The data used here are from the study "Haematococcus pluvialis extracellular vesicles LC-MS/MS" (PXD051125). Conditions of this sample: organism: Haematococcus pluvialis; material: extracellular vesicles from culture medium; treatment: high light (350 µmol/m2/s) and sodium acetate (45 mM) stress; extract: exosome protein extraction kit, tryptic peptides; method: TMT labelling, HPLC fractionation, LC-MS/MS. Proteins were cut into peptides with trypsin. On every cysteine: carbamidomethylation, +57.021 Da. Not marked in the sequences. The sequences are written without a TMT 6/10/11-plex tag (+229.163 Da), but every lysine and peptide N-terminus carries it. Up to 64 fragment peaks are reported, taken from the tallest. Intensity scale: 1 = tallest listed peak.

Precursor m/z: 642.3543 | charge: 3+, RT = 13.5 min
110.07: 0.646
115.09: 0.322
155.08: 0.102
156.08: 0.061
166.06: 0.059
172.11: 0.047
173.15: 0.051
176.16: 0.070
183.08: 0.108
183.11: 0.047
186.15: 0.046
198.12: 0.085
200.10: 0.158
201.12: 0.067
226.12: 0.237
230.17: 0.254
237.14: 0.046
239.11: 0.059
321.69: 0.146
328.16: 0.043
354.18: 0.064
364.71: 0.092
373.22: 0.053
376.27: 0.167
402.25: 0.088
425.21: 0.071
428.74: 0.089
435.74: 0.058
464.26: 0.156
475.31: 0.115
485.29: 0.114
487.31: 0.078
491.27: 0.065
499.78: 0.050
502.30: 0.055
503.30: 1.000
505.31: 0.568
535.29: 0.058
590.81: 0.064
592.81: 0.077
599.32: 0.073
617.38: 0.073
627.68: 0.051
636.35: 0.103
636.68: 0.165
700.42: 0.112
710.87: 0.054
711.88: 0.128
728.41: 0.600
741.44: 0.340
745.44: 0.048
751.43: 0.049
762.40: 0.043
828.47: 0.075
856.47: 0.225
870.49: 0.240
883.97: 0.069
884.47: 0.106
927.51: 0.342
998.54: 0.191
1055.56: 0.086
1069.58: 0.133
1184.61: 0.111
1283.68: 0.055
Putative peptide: none found
Observed mass: 1924.041 Da